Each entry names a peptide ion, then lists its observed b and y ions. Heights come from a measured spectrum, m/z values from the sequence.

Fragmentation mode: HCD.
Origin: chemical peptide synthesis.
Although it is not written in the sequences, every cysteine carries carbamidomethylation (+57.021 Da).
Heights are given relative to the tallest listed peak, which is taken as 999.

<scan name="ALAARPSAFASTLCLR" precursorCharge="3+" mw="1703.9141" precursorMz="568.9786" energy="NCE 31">
<mass>175.12 185.13 256.17 288.20 369.72 375.20 443.25 448.23 478.77 561.32 662.37 667.39 689.87 725.39 738.43 749.40 760.90 817.45 820.43 885.49 956.53 1043.56 1222.62</mass>
<y>30 150 20 10 10 10 80 150 30 170 140 30 20 110 210 300 999 30 130 170 80 10 10</y>
<ion>"y1" "b2" "b3" "y2" "b8^2" "y6^2" "b9^2" "y3" "b10^2" "y4" "y5" "b7" "y12^2" "y13^2" "b8" "y6" "y14^2" "y15^2" "y7" "b9" "b10" "b11" "y11"</ion>
</scan>

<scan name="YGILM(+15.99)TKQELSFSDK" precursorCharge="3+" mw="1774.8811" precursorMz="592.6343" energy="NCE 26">
<mass>147.11 221.09 262.14 334.18 348.68 349.17 447.26 476.25 477.23 496.24 540.77 541.28 583.27 591.80 594.30 597.32 665.32 695.34 696.36 714.37 721.86 757.88 778.41 806.92 823.44 825.40 953.46 1080.54 1081.55 1182.60</mass>
<y>60 230 30 150 10 50 30 20 20 70 70 70 230 110 30 30 330 20 130 10 849 20 400 999 30 100 80 20 20 30</y>
<ion>"y1" "b2" "y2" "b3" "y6^2" "y3" "b4" "b8^2" "y8^2" "y4" "b9^2" "y9^2" "y5" "y10^2" "b5" "b10^2" "y11^2" "b6" "y6" "b12^2" "y12^2" "b13^2" "y13^2" "y14^2" "b7" "y7" "y8" "b9" "y9" "y10"</ion>
</scan>

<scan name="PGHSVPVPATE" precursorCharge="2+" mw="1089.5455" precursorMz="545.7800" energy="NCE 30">
<mass>148.06 155.08 249.11 292.14 379.17 386.21 417.20 421.73 478.24 575.29 613.32 674.36 842.45 943.50</mass>
<y>999 30 549 90 100 160 739 130 370 120 100 699 280 120</y>
<ion>"y1" "b2" "y2" "b3" "b4" "b8^2" "y4" "b9^2" "b5" "b6" "y6" "b7" "b9" "b10"</ion>
</scan>

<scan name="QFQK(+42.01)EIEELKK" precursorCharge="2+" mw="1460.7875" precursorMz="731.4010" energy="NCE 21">
<mass>147.11 275.21 276.13 388.29 404.19 517.33 529.81 574.30 593.84 646.38 658.35 667.37 703.34 759.46 816.43 888.50 945.47 1058.61 1074.51 1186.67 1187.59 1315.69 1333.74</mass>
<y>509 539 579 420 420 599 180 200 759 659 180 889 250 739 210 969 120 999 280 839 629 110 80</y>
<ion>"y1" "y2" "b2" "y3" "b3" "y4" "y8^2" "b4" "y9^2" "y5" "b10^2" "y10^2" "b5" "y6" "b6" "y7" "b7" "y8" "b8" "y9" "b9" "b10" "y10"</ion>
</scan>

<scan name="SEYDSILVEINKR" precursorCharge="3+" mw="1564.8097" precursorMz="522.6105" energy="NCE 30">
<mass>175.12 217.08 303.21 330.20 379.73 417.26 436.27 492.81 495.17 530.34 536.33 582.20 593.84 659.38 675.37 739.90 758.45 871.54 984.62 1071.65 1186.68</mass>
<y>100 519 20 20 70 90 200 70 20 150 330 10 420 460 999 50 490 460 30 70 20</y>
<ion>"y1" "b2" "y2" "y5^2" "y6^2" "y3" "y7^2" "y8^2" "b4" "y4" "y9^2" "b5" "y10^2" "y5" "y11^2" "y12^2" "y6" "y7" "y8" "y9" "y10"</ion>
</scan>